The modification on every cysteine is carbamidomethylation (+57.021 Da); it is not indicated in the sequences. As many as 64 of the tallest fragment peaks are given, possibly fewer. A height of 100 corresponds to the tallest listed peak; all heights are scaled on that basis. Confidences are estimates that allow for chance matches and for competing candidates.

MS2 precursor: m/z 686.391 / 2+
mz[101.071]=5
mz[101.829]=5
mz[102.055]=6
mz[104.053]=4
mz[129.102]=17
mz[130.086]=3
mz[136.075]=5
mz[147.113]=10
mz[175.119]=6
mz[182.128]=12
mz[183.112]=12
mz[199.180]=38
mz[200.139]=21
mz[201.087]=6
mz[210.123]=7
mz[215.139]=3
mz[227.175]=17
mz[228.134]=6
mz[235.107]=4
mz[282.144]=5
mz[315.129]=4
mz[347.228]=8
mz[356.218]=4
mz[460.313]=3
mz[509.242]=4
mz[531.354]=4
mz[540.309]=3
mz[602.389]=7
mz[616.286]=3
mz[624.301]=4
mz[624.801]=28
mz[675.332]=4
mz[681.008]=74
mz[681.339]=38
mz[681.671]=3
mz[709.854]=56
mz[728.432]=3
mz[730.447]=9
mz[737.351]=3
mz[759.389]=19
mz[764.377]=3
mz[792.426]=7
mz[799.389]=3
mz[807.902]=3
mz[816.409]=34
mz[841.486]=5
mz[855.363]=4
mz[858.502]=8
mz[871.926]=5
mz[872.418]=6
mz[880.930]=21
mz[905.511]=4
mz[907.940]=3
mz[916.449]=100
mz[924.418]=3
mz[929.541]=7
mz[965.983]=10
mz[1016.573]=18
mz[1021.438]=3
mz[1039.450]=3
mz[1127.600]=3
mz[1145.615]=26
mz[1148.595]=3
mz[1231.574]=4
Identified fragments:
mz,ion
199.180,a2
1145.615,y11
1016.573,y10
227.175,b2
129.102,y1-18
147.113,y1
730.447,y7
858.502,y8
347.228,y3
602.389,y6
929.541,y9
102.055,imm(E)
101.071,imm(Q)
356.218,b3
531.354,y5
460.313,y4
1127.600,y11-18
130.086,y1-17
Match: LIESAQQAAITVK
How sure: 0.90
Could also be: none
PTMs: none | Elemental formula: C60H106N16O20 | Bond coverage: 10 of 12 | Observed mass: 1370.767 Da
Apparently also in the isolation window: VVEHECTPSILGM[Oxidation]VDKVK, charge 3, m/z 686.35; its peaks: y7 792.426, b7 855.363, y8 905.511, b9 1039.450

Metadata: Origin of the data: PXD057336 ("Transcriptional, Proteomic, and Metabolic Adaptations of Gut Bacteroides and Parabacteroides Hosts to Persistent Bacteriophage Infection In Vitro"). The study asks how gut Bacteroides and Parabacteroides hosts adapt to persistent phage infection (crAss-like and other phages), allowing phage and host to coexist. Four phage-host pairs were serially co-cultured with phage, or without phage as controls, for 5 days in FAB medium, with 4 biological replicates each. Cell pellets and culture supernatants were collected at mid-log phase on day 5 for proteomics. The proteins were cleaved with trypsin. Acquisition details: instrument Orbitrap Exploris 480, fragmentation HCD.